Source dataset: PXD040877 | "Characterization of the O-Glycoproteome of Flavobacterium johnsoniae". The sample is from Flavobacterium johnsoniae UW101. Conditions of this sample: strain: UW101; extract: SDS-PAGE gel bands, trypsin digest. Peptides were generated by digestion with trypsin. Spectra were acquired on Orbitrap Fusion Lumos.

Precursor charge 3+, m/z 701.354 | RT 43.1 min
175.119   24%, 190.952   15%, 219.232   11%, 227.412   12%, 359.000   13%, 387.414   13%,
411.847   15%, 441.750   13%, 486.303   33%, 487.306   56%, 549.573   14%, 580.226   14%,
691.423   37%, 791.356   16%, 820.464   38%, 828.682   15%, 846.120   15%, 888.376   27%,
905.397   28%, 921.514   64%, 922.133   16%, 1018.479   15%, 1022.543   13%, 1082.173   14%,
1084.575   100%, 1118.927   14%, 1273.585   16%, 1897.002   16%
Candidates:
  (+42.01)-KYDLNDNIYTEFLQKR	long shot, 35%
Matched peaks: 175.119 y1, 691.423 y5, 791.356 b6, 820.464 y6, 888.376 b7-17, 905.397 b7, 921.514 y7, 1018.479 b8, 1084.575 y8